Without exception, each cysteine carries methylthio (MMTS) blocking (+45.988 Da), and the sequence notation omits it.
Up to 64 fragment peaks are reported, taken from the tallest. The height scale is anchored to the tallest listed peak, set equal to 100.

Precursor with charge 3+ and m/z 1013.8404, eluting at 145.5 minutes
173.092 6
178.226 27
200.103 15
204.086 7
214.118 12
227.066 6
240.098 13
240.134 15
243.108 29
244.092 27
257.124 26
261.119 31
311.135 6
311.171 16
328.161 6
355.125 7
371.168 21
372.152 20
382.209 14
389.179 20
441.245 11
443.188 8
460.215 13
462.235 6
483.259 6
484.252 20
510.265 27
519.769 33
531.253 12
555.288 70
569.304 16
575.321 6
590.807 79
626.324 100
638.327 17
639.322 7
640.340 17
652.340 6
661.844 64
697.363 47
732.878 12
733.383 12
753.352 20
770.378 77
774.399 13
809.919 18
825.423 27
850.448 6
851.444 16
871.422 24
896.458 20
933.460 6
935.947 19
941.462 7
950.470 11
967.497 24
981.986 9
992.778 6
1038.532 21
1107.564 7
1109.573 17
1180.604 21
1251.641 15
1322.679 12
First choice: LAQQQANAAAAAAAAAATATSTAATTPAAAAQQN (0.99)
Modified residues: none
Formula: C124H207N41O48
Monoisotopic mass: 3038.5017 Da
Precursor error: -0.8 ppm
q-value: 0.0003
From protein: F-box-like/WD repeat-containing protein TBL1X (Tbl1x, Q9QXE7)
Species: Mus musculus
Order not fixed by the main ion series: L1-Q4, N7-A8, A16-T25, P27-A29, Q33-N34
Assignments: y2 (261.119), y3 (389.179), y4 (460.215), y5 (531.253), y8 (770.378), y9 (871.422), b4 (441.245), b5 (569.304), b6 (640.340), b8 (825.423), b9 (896.458), b10 (967.497), b11 (1038.532), b12 (1109.573), b13 (1180.604), b14 (1251.641), b15 (1322.679), y2-H2O (243.108), y2-NH3 (244.092), y3-H2O (371.168), y3-NH3 (372.152), y4-NH3 (443.188), y8-NH3 (753.352), b10-NH3 (950.470), internal AAA (214.118), internal PAA (240.134), internal ANA (257.124), internal PAAA (311.171), internal AQQ (328.161), internal PAAAA (382.209), internal PAAAAQ (510.265)

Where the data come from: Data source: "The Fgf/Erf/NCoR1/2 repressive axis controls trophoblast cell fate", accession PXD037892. Sampled organism(s): Mus musculus. Proteins were proteolysed with trypsin. Fragmented using HCD.